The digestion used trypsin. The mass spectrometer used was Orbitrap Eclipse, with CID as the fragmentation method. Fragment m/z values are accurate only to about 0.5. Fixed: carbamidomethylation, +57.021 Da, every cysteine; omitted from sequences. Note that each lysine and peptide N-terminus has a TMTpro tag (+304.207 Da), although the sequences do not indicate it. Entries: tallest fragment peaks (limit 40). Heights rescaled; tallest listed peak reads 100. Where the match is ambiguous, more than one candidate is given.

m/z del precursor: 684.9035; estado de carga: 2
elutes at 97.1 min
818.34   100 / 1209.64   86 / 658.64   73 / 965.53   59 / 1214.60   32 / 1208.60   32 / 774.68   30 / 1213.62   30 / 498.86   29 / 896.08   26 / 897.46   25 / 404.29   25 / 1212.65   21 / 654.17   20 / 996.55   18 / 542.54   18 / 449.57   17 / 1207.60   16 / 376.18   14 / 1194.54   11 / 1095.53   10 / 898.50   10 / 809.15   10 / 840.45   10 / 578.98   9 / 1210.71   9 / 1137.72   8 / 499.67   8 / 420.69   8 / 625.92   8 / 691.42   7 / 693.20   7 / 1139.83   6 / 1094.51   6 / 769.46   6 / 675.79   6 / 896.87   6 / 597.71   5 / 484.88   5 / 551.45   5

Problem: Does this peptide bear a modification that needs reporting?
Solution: No, none.

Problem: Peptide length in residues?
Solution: Length: 10 residues.

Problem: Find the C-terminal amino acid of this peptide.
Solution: Arginine, written R.

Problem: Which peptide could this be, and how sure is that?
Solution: VFSMAGVVVR
Reliability: 99%

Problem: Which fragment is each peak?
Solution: a1 at 376.18; b1 at 404.29; b2 at 551.45; prec-H2O^2 at 675.79; b4 at 769.46; y8 at 818.34; b5 at 840.45; b6 at 897.46; b6 isotope at 898.50; y9 at 965.53; b7 at 996.55; b8 at 1095.53; b9 at 1194.54